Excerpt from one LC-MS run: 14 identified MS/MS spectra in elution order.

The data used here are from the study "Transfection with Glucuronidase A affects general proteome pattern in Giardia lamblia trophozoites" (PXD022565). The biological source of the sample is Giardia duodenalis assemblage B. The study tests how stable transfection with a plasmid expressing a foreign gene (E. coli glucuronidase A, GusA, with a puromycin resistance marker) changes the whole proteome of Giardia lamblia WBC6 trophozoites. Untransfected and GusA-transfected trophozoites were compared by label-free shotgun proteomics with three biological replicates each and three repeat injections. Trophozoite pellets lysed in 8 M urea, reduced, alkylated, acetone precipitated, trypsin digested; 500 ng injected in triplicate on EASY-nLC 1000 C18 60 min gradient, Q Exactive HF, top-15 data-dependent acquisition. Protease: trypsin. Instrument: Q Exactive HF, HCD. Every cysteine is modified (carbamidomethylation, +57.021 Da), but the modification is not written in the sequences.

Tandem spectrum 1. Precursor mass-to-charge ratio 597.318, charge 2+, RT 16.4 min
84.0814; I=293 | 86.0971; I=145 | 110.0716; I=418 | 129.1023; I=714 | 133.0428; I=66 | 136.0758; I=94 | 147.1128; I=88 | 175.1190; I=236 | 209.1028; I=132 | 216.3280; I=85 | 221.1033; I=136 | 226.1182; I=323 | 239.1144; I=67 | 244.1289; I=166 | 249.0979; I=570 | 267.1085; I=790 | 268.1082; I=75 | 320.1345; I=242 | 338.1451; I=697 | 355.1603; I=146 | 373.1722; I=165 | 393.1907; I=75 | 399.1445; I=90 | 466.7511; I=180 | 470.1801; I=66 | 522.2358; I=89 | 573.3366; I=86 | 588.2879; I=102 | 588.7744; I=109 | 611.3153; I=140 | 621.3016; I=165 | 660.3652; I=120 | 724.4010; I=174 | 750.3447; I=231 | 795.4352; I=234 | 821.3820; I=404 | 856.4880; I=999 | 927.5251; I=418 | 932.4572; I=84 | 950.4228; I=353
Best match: EHAPVSPVTTR
Confidence: secure, 99%
Neutral mass: 1192.621 Da | Residues the ladder does not order: E1-H2, P4-V5, P7-T10
Matched peaks:
- 175.1190: y1 +R
- 573.3366: y5
- 660.3652: y6 +S
- 856.4880: y8 +PV
- 927.5251: y9 +A
- 267.1085: b2 +EH
- 338.1451: b3 +A
- 621.3016: b6 +PVS
- 249.0979: b2-H2O
- 320.1345: b3-H2O
- 239.1144: a2
- 209.1028: internal HA
- 110.0716: immonium H
Looks chimeric with: CTHALYVSSR, 2+, precursor 597.29. Ions: b3 399.1445, b4 470.1801, y5 611.3153, y6 724.4010, y7 795.4352

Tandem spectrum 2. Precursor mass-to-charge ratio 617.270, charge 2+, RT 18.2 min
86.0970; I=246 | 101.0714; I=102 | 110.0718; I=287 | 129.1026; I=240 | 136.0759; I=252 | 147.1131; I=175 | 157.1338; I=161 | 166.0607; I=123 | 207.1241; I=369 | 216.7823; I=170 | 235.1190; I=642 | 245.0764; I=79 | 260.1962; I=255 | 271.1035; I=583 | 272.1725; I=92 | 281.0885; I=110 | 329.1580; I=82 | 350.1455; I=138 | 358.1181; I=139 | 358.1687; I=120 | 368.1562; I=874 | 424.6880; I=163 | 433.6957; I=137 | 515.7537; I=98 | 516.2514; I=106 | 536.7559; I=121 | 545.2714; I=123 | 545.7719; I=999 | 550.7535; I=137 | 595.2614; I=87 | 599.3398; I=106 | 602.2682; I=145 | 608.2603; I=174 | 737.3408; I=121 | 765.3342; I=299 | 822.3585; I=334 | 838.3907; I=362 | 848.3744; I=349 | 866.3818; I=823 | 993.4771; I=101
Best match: GRDCLYTPHD
Confidence: secure, 99%
Organism: Giardia duodenalis | Neutral mass: 1232.525 Da | Residues the ladder does not order: G1-D3, C4-L5
Matched peaks:
- 271.1035: y2 +HD
- 368.1562: y3 +P
- 329.1580: b3 +GRD
- 602.2682: b5 +CL
- 765.3342: b6 +Y
- 866.3818: b7 +T
- 433.6957: b7++
- 550.7535: b9++ +PH
- 350.1455: y3-H2O
- 848.3744: b7-H2O
- 424.6880: b7-H2O++
- 737.3408: a6
- 838.3907: a7
- 608.2603: p-H2O++
- 207.1241: internal PH-CO
- 235.1190: internal PH
- 86.0970: immonium L/I
- 110.0718: immonium H
- 136.0759: immonium Y

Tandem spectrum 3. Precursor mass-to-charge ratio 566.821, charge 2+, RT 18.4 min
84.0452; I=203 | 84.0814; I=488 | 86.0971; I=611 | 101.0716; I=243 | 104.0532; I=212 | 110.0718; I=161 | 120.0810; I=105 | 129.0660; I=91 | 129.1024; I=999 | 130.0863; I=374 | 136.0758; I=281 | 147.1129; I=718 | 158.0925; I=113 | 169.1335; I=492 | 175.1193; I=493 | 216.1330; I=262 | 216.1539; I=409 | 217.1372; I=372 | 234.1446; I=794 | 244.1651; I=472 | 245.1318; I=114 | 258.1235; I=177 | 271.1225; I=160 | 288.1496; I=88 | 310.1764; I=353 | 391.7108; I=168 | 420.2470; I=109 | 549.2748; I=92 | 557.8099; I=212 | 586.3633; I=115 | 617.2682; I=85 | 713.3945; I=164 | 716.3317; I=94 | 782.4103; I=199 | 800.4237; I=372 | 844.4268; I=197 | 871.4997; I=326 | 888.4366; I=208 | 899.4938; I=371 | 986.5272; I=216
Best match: RQEVSLSVSK
Confidence: probable, 90%
Organism: Giardia duodenalis | Neutral mass: 1131.627 Da | Residues the ladder does not order: R1-L6
Matched peaks:
- 147.1129: y1 +K
- 234.1446: y2 +S
- 420.2470: y4 +SV
- 713.3945: b6
- 800.4237: b7 +S
- 899.4938: b8 +V
- 986.5272: b9 +S
- 129.1024: y1-H2O
- 130.0863: y1-NH3
- 216.1330: y2-H2O
- 782.4103: b7-H2O
- 391.7108: b7-H2O++
- 871.4997: a8
- 557.8099: p-H2O++
- 84.0452: immonium E-H2O
- 84.0814: immonium K-NH3
- 86.0971: immonium L/I
- 101.0716: immonium Q

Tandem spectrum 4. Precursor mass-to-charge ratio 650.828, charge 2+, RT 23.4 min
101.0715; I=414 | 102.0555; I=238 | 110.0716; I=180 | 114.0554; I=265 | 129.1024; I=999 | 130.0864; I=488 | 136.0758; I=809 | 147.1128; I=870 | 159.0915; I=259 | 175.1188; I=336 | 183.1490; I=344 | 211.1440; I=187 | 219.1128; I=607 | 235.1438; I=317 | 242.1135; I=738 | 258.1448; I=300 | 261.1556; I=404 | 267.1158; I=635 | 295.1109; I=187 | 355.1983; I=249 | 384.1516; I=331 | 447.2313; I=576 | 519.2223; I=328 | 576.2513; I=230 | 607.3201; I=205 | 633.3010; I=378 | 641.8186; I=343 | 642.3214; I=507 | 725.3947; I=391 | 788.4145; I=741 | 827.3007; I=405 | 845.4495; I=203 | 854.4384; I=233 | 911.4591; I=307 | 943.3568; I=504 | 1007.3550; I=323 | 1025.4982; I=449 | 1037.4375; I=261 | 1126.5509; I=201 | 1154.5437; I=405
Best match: [+42.0106]-AQLVRDEGNEK
Confidence: secure, 99%
Neutral mass: 1299.641 Da | Residues the ladder does not order: V4-D6
Matched peaks:
- 147.1128: y1 +K
- 114.0554: b1 +[+42.0106]-A
- 242.1135: b2 +Q
- 355.1983: b3 +L
- 725.3947: b6 +VRD
- 854.4384: b7 +E
- 911.4591: b8 +G
- 1025.4982: b9 +N
- 1154.5437: b10 +E
- 129.1024: y1-H2O
- 130.0864: y1-NH3
- 258.1448: y2-H2O
- 447.2313: b8-H2O++
- 1126.5509: a10
- 641.8186: p-H2O++
- 642.3214: p-NH3++
- 101.0715: immonium Q
- 102.0555: immonium E

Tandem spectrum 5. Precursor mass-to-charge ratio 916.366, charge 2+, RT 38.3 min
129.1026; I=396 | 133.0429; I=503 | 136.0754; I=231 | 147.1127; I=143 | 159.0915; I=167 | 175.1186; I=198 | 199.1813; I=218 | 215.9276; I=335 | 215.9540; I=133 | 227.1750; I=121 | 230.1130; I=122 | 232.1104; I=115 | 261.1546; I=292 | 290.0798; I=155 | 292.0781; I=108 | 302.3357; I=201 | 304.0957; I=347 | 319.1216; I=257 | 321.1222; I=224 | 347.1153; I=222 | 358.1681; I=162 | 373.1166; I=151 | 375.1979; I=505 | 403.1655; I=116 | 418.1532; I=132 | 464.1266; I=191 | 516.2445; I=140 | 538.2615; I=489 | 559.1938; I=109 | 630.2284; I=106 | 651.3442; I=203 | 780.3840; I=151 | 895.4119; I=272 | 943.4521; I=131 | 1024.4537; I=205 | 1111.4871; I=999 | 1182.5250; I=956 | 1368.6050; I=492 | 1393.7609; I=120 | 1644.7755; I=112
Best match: DGMCWASEDELYNGGK
Confidence: secure, 99%
Neutral mass: 1830.717 Da | Residues the ladder does not order: D1-M3
Matched peaks:
- 147.1127: y1 +K
- 261.1546: y3 +GG
- 375.1979: y4 +N
- 538.2615: y5 +Y
- 651.3442: y6 +L
- 780.3840: y7 +E
- 895.4119: y8 +D
- 1024.4537: y9 +E
- 1111.4871: y10 +S
- 1182.5250: y11 +A
- 1368.6050: y12 +W
- 304.0957: b3 +DGM
- 464.1266: b4 +C
- 129.1026: y1-H2O
- 358.1681: y4-NH3
- 292.0781: internal MC
- 319.1216: internal CW-CO
- 347.1153: internal CW
- 418.1532: internal CWA
- 133.0429: immonium C(cam)
- 136.0754: immonium Y
- 159.0915: immonium W

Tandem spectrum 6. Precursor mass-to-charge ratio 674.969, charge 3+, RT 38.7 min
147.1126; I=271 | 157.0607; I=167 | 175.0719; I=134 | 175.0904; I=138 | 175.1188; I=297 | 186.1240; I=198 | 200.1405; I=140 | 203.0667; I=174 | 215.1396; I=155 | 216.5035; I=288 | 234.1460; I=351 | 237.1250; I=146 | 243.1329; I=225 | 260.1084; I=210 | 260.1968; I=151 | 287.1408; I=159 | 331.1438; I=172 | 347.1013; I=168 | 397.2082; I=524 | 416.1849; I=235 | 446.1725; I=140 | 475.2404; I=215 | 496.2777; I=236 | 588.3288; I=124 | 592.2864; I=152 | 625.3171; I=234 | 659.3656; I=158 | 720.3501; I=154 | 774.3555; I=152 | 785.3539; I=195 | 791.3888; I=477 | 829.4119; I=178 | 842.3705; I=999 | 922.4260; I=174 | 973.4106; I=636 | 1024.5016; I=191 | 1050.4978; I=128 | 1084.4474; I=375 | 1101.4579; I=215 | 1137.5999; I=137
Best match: AKNFMQAMQMGCEVYSK
Confidence: secure, 99%
Organism: Giardia duodenalis | Neutral mass: 2021.885 Da | Residues the ladder does not order: A1-K2, N3-M5
Matched peaks:
- 147.1126: y1 +K
- 234.1460: y2 +S
- 397.2082: y3 +Y
- 496.2777: y4 +V
- 625.3171: y5 +E
- 785.3539: y6 +C
- 842.3705: y7 +G
- 973.4106: y8 +M
- 1101.4579: y9 +Q
- 200.1405: b2 +AK
- 592.2864: b5 +NFM
- 720.3501: b6 +Q
- 791.3888: b7 +A
- 922.4260: b8 +M
- 1050.4978: b9 +Q
- 1084.4474: y9-NH3
- 774.3555: b7-NH3
- 260.1084: internal MQ
- 331.1438: internal MQA
- 347.1013: internal GCE
- 446.1725: internal GCEV

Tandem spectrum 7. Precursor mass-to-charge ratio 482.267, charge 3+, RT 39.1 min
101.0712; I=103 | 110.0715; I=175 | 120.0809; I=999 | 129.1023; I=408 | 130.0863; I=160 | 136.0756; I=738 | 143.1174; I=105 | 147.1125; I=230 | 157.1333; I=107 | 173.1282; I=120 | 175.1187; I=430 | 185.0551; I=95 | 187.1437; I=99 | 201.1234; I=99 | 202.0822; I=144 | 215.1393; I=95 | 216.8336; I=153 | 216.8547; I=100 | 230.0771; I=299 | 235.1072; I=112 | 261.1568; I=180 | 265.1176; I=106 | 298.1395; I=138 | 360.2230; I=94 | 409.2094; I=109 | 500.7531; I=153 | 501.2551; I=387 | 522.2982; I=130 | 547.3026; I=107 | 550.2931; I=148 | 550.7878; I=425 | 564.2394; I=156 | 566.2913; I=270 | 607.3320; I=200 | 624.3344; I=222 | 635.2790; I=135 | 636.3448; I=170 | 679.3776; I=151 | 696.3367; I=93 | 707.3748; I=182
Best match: KYPLTYISNFAK
Confidence: probable, 90%
Neutral mass: 1443.779 Da | Residues the ladder does not order: K1-Y6, S8-A11
Matched peaks:
- 147.1125: y1 +K
- 566.2913: y5
- 679.3776: y6 +I
- 129.1023: y1-H2O
- 130.0863: y1-NH3
- 201.1234: y2-NH3
- 120.0809: immonium F
- 136.0756: immonium Y

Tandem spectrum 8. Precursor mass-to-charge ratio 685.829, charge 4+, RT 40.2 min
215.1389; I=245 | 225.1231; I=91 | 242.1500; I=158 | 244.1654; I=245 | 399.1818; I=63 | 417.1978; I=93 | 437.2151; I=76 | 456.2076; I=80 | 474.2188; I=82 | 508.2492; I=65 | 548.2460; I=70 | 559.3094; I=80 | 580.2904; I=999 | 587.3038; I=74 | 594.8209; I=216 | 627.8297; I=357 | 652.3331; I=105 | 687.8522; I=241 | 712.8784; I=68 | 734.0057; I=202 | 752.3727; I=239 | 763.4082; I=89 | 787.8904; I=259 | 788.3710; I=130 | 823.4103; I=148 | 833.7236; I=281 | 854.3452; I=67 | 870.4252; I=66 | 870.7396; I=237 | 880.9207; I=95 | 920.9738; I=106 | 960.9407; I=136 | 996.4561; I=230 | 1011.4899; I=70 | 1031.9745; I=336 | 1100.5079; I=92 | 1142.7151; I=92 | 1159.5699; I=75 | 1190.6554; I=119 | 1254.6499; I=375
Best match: LQDALHAACDAAEADALRTENESLR
Confidence: secure, 99%
Organism: Giardia duodenalis | Neutral mass: 2739.287 Da | Residues the ladder does not order: L1-Q2, D3-L5, A16-R25
Matched peaks:
- 594.8209: y10++
- 652.3331: y11++ +D
- 687.8522: y12++ +A
- 752.3727: y13++ +E
- 787.8904: y14++ +A
- 823.4103: y15++ +A
- 880.9207: y16++ +D
- 960.9407: y17++ +C
- 996.4561: y18++ +A
- 1031.9745: y19++ +A
- 1100.5079: y20++ +H
- 734.0057: y20+++
- 833.7236: y23+++ +DAL
- 242.1500: b2 +LQ
- 548.2460: b10++
- 225.1231: b2-NH3
- 437.2151: internal DALH

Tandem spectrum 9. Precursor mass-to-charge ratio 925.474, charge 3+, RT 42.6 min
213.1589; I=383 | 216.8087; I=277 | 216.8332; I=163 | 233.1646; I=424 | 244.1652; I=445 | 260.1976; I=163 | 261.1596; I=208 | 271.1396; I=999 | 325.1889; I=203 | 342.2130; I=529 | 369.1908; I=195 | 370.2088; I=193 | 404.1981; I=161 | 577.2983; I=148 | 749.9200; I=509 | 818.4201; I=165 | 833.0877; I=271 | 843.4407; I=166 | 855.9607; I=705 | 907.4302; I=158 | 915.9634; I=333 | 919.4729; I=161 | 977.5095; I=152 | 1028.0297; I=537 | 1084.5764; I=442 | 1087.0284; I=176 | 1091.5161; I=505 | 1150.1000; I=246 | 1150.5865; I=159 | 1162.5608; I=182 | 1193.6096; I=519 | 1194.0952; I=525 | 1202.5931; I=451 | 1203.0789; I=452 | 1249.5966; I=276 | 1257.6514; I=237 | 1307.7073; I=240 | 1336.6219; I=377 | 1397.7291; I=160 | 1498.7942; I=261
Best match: FLQSMITQDPDKRPSASELLLCPK
Confidence: probable, 90%
Neutral mass: 2773.400 Da | Residues the ladder does not order: F1-L2, Q8-D9, P10-D11, K12-L21, P23-K24
Matched peaks:
- 244.1652: y2 +PK
- 404.1981: y3 +C
- 749.9200: y13++
- 855.9607: y15++ +PD
- 977.5095: y17++ +QD
- 1028.0297: y18++ +T
- 1084.5764: y19++ +I
- 1150.1000: y20++ +M
- 1193.6096: y21++ +S
- 1257.6514: y22++ +Q
- 261.1596: b2 +FL
- 233.1646: a2
- 919.4729: p-H2O+++

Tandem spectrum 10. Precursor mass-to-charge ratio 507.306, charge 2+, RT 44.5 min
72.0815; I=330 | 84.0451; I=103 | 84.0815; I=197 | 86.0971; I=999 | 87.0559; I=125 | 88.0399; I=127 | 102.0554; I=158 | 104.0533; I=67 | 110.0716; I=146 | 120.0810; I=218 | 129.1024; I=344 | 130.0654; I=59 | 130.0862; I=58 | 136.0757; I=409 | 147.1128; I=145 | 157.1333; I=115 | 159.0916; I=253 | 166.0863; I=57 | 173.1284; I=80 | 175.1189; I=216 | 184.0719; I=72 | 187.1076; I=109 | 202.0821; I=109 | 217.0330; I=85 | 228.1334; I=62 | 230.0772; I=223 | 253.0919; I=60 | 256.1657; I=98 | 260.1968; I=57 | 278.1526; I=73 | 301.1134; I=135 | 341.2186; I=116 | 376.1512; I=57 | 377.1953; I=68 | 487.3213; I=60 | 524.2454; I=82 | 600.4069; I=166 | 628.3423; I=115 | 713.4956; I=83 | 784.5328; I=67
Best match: NDAILNLLK
Confidence: secure, 99%
Organism: Giardia duodenalis | Neutral mass: 1012.597 Da | Residues the ladder does not order: N1-D2, N6-L7
Matched peaks:
- 147.1128: y1 +K
- 260.1968: y2 +L
- 487.3213: y4 +NL
- 600.4069: y5 +L
- 713.4956: y6 +I
- 784.5328: y7 +A
- 230.0772: b2 +ND
- 301.1134: b3 +A
- 129.1024: y1-H2O
- 130.0862: y1-NH3
- 87.0559: a1
- 202.0821: a2
- 341.2186: internal ILN
- 84.0815: immonium K-NH3
- 86.0971: immonium L/I
- 88.0399: immonium D

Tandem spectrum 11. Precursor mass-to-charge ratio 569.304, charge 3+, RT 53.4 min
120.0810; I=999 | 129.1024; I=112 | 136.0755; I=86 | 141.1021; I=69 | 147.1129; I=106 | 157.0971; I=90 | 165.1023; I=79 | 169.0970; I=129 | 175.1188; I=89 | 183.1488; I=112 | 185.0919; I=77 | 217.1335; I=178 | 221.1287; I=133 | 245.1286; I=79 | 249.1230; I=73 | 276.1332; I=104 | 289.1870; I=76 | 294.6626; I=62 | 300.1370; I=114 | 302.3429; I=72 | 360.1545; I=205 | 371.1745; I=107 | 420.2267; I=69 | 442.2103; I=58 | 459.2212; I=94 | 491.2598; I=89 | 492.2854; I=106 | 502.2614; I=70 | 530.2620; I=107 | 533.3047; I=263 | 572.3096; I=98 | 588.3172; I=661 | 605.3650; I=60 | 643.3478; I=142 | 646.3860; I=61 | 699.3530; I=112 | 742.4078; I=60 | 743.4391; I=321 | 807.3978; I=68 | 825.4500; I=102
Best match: APFDVLVTFQPAMAAK
Confidence: secure, 99%
Neutral mass: 1704.890 Da | Residues the ladder does not order: A1-P2, F3-V5, T8-Q10
Matched peaks:
- 147.1129: y1 +K
- 289.1870: y3 +AA
- 420.2267: y4 +M
- 491.2598: y5 +A
- 588.3172: y6 +P
- 294.6626: y6++
- 169.0970: b2 +AP
- 530.2620: b5 +FDV
- 643.3478: b6 +L
- 742.4078: b7 +V
- 129.1024: y1-H2O
- 699.3530: y7-NH3
- 825.4500: b8-H2O
- 141.1021: a2
- 217.1335: internal PF-CO
- 221.1287: internal TF-CO
- 245.1286: internal PF
- 249.1230: internal TF
- 276.1332: internal FQ
- 300.1370: internal PAM
- 360.1545: internal PFD
- 371.1745: internal PAMA
- 442.2103: internal PAMAA
- 459.2212: internal PFDV
- 572.3096: internal PFDVL
- 120.0810: immonium F

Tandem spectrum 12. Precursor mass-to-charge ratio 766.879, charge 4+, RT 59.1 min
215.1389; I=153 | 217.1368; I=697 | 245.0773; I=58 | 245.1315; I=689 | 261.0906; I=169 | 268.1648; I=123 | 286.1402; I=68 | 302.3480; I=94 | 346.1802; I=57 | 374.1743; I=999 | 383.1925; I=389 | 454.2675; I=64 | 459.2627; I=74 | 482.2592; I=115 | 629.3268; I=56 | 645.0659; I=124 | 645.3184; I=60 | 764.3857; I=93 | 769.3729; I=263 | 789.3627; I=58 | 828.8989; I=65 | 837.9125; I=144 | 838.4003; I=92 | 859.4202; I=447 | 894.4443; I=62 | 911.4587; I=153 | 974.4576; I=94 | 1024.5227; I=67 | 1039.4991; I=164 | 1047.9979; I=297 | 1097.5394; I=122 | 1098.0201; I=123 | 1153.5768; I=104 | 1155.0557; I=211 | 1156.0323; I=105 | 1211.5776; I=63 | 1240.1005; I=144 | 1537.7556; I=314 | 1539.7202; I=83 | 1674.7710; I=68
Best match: LMEIP[+15.9949]GVDVFCIHPTADEIFGRPCFK
Confidence: probable, 90%
Neutral mass: 3063.487 Da | Residues the ladder does not order: L1-M2, I4-V7, P14-D17, G21-K26
Matched peaks:
- 764.3857: y6
- 911.4587: y7 +F
- 1024.5227: y8 +I
- 1153.5768: y9 +E
- 1537.7556: y13
- 769.3729: y13++
- 837.9125: y14++ +H
- 894.4443: y15++ +I
- 974.4576: y16++ +C
- 1047.9979: y17++ +F
- 1097.5394: y18++ +V
- 1155.0557: y19++ +D
- 245.1315: b2 +LM
- 374.1743: b3 +E
- 828.8989: y14-H2O++
- 1039.4991: y17-NH3++
- 217.1368: a2
- 346.1802: a3
- 245.0773: internal DE
- 261.0906: internal ME

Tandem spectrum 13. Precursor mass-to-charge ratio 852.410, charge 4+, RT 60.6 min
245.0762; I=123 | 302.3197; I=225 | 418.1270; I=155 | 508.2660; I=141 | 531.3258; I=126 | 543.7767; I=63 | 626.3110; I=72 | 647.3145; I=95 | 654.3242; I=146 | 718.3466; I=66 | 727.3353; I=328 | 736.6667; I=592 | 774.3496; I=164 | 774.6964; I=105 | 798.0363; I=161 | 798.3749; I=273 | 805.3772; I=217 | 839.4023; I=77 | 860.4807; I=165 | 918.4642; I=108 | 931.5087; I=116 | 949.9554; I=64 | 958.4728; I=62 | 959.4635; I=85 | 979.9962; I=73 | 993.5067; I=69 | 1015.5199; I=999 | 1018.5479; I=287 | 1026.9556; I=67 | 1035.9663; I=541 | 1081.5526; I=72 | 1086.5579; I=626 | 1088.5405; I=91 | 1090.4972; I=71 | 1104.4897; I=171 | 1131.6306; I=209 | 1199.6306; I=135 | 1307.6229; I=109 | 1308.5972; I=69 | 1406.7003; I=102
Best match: [+42.0106]-MEDLKDICAQAMHTVLGDHIAPLSAQEGWK
Confidence: probable, 90%
Neutral mass: 3405.611 Da | Residues the ladder does not order: M1-D3, K5-M12, H13-L16, G17-D18, Q26-K30
Matched peaks:
- 647.3145: y5
- 718.3466: y6 +A
- 805.3772: y7 +S
- 918.4642: y8 +L
- 1015.5199: y9 +P
- 508.2660: y9++
- 1086.5579: y10 +A
- 543.7767: y10++
- 1199.6306: y11 +I
- 979.9962: y18++
- 959.4635: y26+++
- 418.1270: b3 +[+42.0106]-MED
- 949.9554: b16++
- 1035.9663: b18++ +GD
- 1104.4897: b19++ +H
- 736.6667: b19+++
- 774.3496: b20+++ +I
- 798.0363: b21+++ +A
- 1026.9556: b18-H2O++
- 245.0762: internal ED
- 626.3110: internal PLSAQE
- 798.3749: b21+++ isotope

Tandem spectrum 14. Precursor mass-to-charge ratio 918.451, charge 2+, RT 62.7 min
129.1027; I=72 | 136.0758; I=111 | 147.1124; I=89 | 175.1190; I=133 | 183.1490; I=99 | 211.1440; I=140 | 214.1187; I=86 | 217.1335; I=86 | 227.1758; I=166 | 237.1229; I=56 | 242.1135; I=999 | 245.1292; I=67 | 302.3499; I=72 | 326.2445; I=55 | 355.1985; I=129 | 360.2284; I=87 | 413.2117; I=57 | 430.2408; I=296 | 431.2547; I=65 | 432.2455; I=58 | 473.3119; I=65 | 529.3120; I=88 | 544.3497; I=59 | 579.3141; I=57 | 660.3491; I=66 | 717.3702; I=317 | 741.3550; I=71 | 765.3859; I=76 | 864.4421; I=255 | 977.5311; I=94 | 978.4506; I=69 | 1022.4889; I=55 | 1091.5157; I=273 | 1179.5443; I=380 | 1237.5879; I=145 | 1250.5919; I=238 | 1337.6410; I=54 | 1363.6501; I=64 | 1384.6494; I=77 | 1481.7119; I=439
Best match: [+42.0106]-AQLPFGSAQEWFDAVK
Confidence: secure, 99%
Neutral mass: 1834.887 Da | Residues the ladder does not order: A1-Q2, G6-A8, Q9-E10, D13-V15
Matched peaks:
- 147.1124: y1 +K
- 432.2455: y4 +DAV
- 579.3141: y5 +F
- 765.3859: y6 +W
- 1022.4889: y8 +QE
- 1237.5879: y11 +GSA
- 1384.6494: y12 +F
- 1481.7119: y13 +P
- 741.3550: y13++
- 242.1135: b2 +[+42.0106]-AQ
- 355.1985: b3 +L
- 129.1027: y1-H2O
- 214.1187: a2